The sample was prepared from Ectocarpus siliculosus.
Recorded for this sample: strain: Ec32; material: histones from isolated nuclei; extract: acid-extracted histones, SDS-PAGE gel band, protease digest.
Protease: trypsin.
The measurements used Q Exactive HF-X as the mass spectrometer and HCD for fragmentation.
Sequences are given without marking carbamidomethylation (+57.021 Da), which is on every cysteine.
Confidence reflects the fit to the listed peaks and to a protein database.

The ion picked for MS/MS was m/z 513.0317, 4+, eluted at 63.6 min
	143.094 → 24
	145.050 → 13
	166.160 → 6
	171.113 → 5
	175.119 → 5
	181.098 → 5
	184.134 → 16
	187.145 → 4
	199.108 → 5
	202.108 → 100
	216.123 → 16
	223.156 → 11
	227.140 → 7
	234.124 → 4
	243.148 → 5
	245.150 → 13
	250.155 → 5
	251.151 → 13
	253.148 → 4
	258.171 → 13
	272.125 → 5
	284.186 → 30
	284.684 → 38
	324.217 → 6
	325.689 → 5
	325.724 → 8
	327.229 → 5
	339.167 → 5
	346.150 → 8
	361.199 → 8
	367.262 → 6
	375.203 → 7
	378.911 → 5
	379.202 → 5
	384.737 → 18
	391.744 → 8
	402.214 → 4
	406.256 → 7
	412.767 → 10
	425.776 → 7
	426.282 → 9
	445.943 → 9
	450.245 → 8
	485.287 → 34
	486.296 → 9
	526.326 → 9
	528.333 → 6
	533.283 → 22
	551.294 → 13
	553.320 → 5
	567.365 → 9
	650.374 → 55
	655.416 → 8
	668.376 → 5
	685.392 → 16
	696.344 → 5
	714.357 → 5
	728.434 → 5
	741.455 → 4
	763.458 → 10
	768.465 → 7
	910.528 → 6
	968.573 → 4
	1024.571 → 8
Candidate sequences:
  HIQATYPTLNFLPHQLR (almost certain)
Formula: C95H145N27O24; Calculated monoisotopic mass: 2048.0956 Da; Error: +1.0 ppm; Organism: Ectocarpus siliculosus
Explained peaks:
  650.374 y5
  533.283 b5-18
  551.294 b5
  251.151 b2
  223.156 a2
  763.458 y6
  361.199 b3-18
  450.245 b4
  1024.571 y8
  375.203 internal-LNF
  910.528 y7
  668.376 y11(2+)
  325.689 y5(2+)
  553.320 y4
  175.119 y1
  696.344 b6-18
  714.357 b6